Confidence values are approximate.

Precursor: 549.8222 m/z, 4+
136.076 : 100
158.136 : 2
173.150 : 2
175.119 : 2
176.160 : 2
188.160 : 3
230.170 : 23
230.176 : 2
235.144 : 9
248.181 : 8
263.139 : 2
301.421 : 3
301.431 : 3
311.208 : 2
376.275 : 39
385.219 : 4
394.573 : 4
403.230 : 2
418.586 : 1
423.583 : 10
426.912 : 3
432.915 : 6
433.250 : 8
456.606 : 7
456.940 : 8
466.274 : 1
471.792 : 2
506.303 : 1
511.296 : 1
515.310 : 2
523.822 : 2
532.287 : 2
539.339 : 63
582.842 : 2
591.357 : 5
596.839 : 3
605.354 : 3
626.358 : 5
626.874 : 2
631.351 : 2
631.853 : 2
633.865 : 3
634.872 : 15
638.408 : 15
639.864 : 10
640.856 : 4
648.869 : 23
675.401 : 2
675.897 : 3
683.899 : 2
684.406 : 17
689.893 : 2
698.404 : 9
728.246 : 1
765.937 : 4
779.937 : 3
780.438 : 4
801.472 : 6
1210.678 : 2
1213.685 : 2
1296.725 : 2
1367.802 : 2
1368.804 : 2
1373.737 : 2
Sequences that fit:
  [TMT6plex]-SRK[TMT6plex]ESYSVYVYK[TMT6plex] (99%)
Monoisotopic mass: 2195.2559 Da; Share of listed intensity explained: 69%; Backbone bonds with an ion: 7 of 11; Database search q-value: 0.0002; Order not shown by the fragments: S1-S5
Explained peaks:
136.076 : 100 (Imm-Y)
158.136 : 2 (?)
173.150 : 2 (?)
175.119 : 2 (?)
176.160 : 2 (?)
188.160 : 3 (?)
230.170 : 23 (whole tag)
230.176 : 2 (?)
235.144 : 9 (int VY-CO)
248.181 : 8 (?)
263.139 : 2 (int VY)
301.421 : 3 (?)
301.431 : 3 (?)
311.208 : 2 (?)
376.275 : 39 (y(1))
385.219 : 4 (?)
394.573 : 4 (?)
403.230 : 2 (?)
418.586 : 1 (?)
423.583 : 10 (?)
426.912 : 3 (?)
432.915 : 6 (b(7)^3)
433.250 : 8 (b(7)^3+i)
456.606 : 7 (?)
456.940 : 8 (?)
466.274 : 1 (?)
471.792 : 2 (b(4)-NH3^2)
506.303 : 1 (?)
511.296 : 1 (?)
515.310 : 2 (b(5)-NH3^2)
523.822 : 2 (b(5)^2)
532.287 : 2 (?)
539.339 : 63 (y(2))
582.842 : 2 (?)
591.357 : 5 (?)
596.839 : 3 (b(6)-NH3^2)
605.354 : 3 (b(6)^2)
626.358 : 5 (?)
626.874 : 2 (?)
631.351 : 2 (?)
631.853 : 2 (?)
633.865 : 3 (?)
634.872 : 15 (?)
638.408 : 15 (y(3))
639.864 : 10 (b(7)-H2O^2)
640.856 : 4 (?)
648.869 : 23 (b(7)^2)
675.401 : 2 (?)
675.897 : 3 (?)
683.899 : 2 (?)
684.406 : 17 (?)
689.893 : 2 (b(8)-NH3^2)
698.404 : 9 (b(8)^2)
728.246 : 1 (?)
765.937 : 4 (?)
779.937 : 3 (b(9)^2)
780.438 : 4 (b(9)^2+i)
801.472 : 6 (y(4))
1210.678 : 2 (?)
1213.685 : 2 (?)
1296.725 : 2 (b(7))
1367.802 : 2 (?)
1368.804 : 2 (?)
1373.737 : 2 (?)

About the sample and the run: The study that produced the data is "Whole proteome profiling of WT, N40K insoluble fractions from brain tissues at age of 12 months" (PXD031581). The sample under study is from Mus musculus. The sample: run type: fraction series; material: hippocampus; time: 12 months of age; extract: RIPA-insoluble fraction (8 M urea, 2% SDS); tmt mix: wild type and N40K transgenic; fraction: 25. Digestion was done with trypsin. MS/MS on Q Exactive HF, fragmentation by HCD.